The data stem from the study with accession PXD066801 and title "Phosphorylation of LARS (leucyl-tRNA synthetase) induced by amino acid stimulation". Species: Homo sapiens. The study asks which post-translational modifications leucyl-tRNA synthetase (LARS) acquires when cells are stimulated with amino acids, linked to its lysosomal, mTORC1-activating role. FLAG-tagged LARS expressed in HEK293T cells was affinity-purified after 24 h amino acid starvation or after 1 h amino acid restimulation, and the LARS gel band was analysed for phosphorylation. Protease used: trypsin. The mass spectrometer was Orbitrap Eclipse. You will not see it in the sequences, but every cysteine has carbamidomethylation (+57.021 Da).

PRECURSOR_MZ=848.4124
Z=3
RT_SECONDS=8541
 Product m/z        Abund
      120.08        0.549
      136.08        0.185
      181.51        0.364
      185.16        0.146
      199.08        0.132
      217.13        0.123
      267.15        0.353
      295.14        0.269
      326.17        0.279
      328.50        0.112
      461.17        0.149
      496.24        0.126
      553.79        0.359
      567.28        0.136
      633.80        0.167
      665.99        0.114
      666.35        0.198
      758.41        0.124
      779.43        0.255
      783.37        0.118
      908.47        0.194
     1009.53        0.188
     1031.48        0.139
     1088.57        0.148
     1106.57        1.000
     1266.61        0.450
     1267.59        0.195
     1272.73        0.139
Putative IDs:
#1 FFYPLDFTFVCPTEIVAFSDK - 99%
Modifications: only the fixed ones
Molecular formula: C124H171N23O33S
Precursor error: +0.9 ppm
Bond coverage: 11 of 20
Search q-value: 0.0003
Organism: Homo sapiens
Neutral mass: 2542.215 Da
Specificity: one end was not made by the enzyme
Stretches of unproven order: Y3-D6, F7-T8, F9-V10, F18-K21
Peak labels: 496.24 y(4) | 567.28 y(5) | 666.35 y(6) | 779.43 y(7) | 908.47 y(8) | 1009.53 y(9) | 1106.57 y(10) | 553.79 y(10)(2+) | 1266.61 y(11) | 633.80 y(11)(2+) | 295.14 b(2) | 783.37 b(6) | 1031.48 b(8) | 1088.57 y(10)-H2O | 267.15 a(2) | 326.17 internal-PLD | 120.08 immonium F | 136.08 immonium Y